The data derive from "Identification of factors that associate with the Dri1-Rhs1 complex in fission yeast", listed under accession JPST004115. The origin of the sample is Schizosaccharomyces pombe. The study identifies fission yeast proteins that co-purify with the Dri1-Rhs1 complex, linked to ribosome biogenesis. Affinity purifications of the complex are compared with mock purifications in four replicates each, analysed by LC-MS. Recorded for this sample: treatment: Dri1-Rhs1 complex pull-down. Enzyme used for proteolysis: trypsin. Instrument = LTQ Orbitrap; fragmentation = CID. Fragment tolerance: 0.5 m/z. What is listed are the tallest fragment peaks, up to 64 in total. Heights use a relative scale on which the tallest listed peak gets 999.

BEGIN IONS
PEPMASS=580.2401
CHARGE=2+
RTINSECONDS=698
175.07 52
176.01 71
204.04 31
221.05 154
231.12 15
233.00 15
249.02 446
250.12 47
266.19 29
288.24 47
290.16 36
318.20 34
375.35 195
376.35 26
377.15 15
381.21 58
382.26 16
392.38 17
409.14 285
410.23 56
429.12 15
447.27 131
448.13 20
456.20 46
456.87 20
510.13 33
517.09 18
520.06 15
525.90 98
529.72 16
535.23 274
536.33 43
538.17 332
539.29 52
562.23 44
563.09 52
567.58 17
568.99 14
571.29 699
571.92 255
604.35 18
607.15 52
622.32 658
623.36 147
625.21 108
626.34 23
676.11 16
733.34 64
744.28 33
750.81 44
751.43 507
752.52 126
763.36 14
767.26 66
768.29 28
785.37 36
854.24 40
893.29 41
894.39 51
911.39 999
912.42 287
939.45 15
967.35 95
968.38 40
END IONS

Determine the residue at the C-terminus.
R = arginine.

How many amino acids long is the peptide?
Its length is 9 residues.

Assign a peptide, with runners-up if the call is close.
(-17.03)-QHC(+57.02)ESC(+57.02)SIR [0.99]

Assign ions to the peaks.
175.07 y1, 221.05 a2, 231.12 b2-H2O, 249.02 b2, 288.24 y2, 375.35 y3, 381.21 a3, 409.14 b3, 410.23 b3 M+1, 447.27 y7-H2O++, 456.20 y7++, 535.23 y4, 536.33 y4 M+1, 538.17 b4, 539.29 b4 M+1, 571.29 p-H2O++, 607.15 b5-H2O, 622.32 y5, 623.36 y5 M+1, 625.21 b5, 626.34 b5 M+1, 733.34 y6-H2O, 751.43 y6, 752.52 y6 M+1, 767.26 b6-H2O, 785.37 b6, 854.24 b7-H2O, 893.29 y7-H2O, 894.39 y7-NH3, 911.39 y7, 912.42 y7 M+1, 967.35 b8-H2O

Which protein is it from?
RNA-binding protein involved in heterochromatin assembly dri1 (dri1, O13801), residues 49 to 57.